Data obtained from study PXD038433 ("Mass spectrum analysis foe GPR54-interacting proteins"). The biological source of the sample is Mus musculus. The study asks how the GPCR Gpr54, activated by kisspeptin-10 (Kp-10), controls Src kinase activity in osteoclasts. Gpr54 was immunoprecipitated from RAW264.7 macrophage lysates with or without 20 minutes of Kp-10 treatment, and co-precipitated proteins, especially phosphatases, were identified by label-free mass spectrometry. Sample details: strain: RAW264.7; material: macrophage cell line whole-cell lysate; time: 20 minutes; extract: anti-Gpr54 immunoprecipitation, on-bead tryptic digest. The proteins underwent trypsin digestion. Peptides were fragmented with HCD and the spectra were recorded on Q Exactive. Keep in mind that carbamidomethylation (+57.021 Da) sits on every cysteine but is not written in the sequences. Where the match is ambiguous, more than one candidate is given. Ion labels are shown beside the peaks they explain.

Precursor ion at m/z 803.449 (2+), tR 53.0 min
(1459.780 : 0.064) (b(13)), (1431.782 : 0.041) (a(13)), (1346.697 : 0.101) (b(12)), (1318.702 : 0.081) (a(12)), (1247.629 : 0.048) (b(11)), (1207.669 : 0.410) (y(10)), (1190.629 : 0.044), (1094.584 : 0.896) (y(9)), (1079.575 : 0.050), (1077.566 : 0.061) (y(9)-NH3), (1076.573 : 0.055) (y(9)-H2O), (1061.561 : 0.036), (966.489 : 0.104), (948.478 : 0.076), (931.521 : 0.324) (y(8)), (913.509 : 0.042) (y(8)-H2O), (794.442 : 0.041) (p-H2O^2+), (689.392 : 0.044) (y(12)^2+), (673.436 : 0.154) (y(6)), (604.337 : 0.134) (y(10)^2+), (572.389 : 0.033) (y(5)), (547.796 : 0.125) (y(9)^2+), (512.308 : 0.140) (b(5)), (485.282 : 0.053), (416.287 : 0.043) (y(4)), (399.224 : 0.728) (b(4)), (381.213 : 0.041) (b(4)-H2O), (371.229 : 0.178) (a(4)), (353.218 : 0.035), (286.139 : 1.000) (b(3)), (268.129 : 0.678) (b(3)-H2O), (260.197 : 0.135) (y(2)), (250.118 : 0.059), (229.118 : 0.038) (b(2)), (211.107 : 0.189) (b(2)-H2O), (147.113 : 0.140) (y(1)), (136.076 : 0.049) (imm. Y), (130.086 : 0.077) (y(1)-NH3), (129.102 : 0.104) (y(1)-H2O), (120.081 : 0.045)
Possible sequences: {"[+27.9949]-ISGLIYEETRGVLK": 0.90}
Modified residues: formylation on the N-terminus | Calculated monoisotopic mass: 1604.8774 Da | Share of listed intensity explained: 92% | Backbone bonds with an ion: 11 of 13